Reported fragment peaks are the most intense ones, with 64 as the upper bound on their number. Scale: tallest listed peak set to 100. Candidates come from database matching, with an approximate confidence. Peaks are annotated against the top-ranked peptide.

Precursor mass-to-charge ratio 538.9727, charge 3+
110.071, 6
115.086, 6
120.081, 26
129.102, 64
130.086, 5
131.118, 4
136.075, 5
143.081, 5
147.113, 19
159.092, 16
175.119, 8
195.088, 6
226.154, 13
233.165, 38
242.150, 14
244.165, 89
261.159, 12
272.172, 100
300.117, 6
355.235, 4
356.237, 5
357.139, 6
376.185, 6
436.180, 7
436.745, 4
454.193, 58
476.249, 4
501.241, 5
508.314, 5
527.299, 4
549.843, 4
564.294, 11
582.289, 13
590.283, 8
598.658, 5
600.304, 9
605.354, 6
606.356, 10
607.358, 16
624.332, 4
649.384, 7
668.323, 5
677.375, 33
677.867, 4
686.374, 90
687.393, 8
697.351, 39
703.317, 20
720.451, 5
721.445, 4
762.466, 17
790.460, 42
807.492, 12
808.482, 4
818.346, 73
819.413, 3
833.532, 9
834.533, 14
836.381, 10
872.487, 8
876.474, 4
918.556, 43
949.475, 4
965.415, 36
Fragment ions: 147.113 y1+, 244.165 y2+, 600.304 y6+, 697.351 y7+, 564.294 b4+, 677.375 b5+, 790.460 b6+, 918.556 b7+, 686.374 b12++, 129.102 y1-H2O+, 130.086 y1-NH3+, 226.154 y2-H2O+, 582.289 y6-H2O+, 677.867 b12-NH3++, 649.384 a5+, 762.466 a6+, 300.117 PSD internal, 357.139 GPSD internal, 454.193 PGPSD internal, 120.081 imm. F, 136.075 imm. Y
Possible identities:
1. RYPFLLKPGPSDPK, probability 0.99
Elemental formula: C77H119N19O19 | Share of listed intensity explained: 53% | Cleavages seen: 7 of 13 | Protein: Peptidase M23 (Amuc_0465, B2UNJ1) | Location: 263-276 | Taxon: Akkermansia muciniphila | Observed mass: 1613.896 Da
Probably co-isolated: IFDCVNDPR, charge 2, m/z 539.75; its peaks: 175.119 y1+, 261.159 b2+, 272.172 y2+, 376.185 b3+, 501.241 y4+, 703.317 y6+, 818.346 y7+, 965.415 y8+

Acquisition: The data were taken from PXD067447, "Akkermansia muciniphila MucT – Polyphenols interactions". The sample under study is from Akkermansia muciniphila ATCC BAA-835. Digestion: trypsin. Data were collected with HCD fragmentation on Orbitrap Exploris 480.